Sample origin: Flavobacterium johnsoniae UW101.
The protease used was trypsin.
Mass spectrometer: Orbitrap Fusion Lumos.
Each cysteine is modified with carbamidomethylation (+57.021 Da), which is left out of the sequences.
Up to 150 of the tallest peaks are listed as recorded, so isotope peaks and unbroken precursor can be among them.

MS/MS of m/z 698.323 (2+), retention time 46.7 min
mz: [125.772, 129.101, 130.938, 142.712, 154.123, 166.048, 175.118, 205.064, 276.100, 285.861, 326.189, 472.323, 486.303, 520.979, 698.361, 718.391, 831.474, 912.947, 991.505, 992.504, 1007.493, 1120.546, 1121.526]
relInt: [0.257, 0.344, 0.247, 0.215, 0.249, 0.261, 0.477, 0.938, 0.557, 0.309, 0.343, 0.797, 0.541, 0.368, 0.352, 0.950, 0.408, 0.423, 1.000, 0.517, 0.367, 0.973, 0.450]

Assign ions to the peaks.
y1 +R = 175.118, y4 +LLA = 472.323, y6 +MD = 718.391, y7 +I = 831.474, y8 +C = 991.505, y9 +E = 1120.546, b2 +M[+15.9949]G = 205.064, b3 +A = 276.100, y8 M+1 = 992.504

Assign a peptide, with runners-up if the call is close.
M[+15.9949]GAECIMDLLAR
Assignment confidence: 99%
Other possibilities: none

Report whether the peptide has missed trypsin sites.
Missed cleavages: none.

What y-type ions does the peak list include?
y1, y4, y6, y7, y8 and y9.

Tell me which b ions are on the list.
b2 and b3.